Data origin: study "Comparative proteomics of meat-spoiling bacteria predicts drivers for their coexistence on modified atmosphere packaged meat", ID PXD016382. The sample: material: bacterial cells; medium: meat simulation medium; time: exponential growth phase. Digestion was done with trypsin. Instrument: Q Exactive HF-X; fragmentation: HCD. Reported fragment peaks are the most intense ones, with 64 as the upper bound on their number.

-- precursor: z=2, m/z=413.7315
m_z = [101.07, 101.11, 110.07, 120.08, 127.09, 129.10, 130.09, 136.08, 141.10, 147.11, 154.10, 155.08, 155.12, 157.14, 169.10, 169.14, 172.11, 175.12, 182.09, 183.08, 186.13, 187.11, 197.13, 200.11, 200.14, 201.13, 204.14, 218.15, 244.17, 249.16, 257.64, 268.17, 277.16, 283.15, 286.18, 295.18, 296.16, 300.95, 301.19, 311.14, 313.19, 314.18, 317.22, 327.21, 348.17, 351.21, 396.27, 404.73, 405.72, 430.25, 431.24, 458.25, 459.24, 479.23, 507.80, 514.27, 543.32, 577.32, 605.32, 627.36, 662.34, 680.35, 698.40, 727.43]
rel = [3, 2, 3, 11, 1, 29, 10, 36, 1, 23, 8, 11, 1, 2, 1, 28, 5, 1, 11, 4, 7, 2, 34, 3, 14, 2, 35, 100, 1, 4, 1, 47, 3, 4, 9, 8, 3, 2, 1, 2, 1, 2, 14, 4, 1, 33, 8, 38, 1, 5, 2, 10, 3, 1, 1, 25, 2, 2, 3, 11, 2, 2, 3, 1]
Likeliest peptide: QALYFGK
Chance of being right: 0.99
PTMs: none
Elemental formula: C40H59N9O10
Share of listed intensity explained: 52%
Bond coverage: 6 of 6
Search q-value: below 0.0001
Measured neutral mass: 825.448 Da
Residues the ladder does not order: none
Annotated peaks: a1 at 101.07, immonium K at 101.11, immonium F at 120.08, y1-H2O at 129.10, y1-NH3 at 130.09, immonium Y at 136.08, y1 at 147.11, a2 at 172.11, b2-H2O at 182.09, b2-NH3 at 183.08, y2-H2O at 186.13, y2-NH3 at 187.11, b2 at 200.11, y2 at 204.14, internal LY-CO at 249.16, y4++ at 257.64, internal LY at 277.16, internal YF-CO at 283.15, b3-H2O at 295.18, b3-NH3 at 296.16, internal YF at 311.14, b3 at 313.19, y5++ at 314.18, y3 at 351.21, parent-H2O++ at 404.73, b4-H2O at 458.25, y4 at 514.27, b5-H2O at 605.32, y5 at 627.36, b6-H2O at 662.34, b6 at 680.35, y6 at 698.40